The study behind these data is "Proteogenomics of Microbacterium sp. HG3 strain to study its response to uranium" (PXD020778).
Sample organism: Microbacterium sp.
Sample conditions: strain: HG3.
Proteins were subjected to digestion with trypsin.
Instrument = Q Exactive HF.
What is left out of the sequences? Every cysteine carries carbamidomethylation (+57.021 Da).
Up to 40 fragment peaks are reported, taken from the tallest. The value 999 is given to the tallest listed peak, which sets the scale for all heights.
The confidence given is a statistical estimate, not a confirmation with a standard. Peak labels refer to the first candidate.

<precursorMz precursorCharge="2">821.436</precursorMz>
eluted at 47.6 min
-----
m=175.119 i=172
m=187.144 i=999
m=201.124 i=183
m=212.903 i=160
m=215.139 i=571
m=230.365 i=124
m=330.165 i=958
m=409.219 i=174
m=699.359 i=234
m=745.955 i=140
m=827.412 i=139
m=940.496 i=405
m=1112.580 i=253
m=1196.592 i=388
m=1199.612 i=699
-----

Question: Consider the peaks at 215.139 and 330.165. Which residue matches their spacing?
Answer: The residue matching the gap of 115.026 is aspartate (D), residue mass 115.027.

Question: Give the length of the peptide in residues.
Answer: Residue count: 15.

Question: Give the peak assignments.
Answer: 175.119 (y1 +R), 699.359 (y6), 827.412 (y7 +Q), 940.496 (y8 +L), 1112.580 (y10 +TA), 1199.612 (y11 +S), 215.139 (b2 +TI), 330.165 (b3 +D), 187.144 (a2), 201.124 (internal IS)

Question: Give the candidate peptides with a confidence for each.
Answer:
- TIDISTALQTTHNAR | probable, 90%

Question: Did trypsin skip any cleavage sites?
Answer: Missed cleavages: none.